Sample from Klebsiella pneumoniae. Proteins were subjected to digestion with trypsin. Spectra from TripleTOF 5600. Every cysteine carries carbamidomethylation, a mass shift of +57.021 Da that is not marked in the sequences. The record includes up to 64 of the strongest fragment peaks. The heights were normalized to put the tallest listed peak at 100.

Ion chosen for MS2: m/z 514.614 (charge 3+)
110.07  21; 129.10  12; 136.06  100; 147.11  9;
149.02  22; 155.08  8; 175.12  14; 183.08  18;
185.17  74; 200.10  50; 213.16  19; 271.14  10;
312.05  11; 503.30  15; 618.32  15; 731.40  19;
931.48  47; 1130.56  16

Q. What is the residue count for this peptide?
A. 14 residues long.

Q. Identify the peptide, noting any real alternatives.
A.
- IVAQAQAEIDAERK - 0.99

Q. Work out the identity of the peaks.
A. 129.10 y1-H2O | 147.11 y1 | 185.17 a2 | 200.10 int AQ | 213.16 b2 | 271.14 int AQA | 503.30 y4 | 618.32 y5 | 731.40 y6 | 931.48 y8 | 1130.56 y10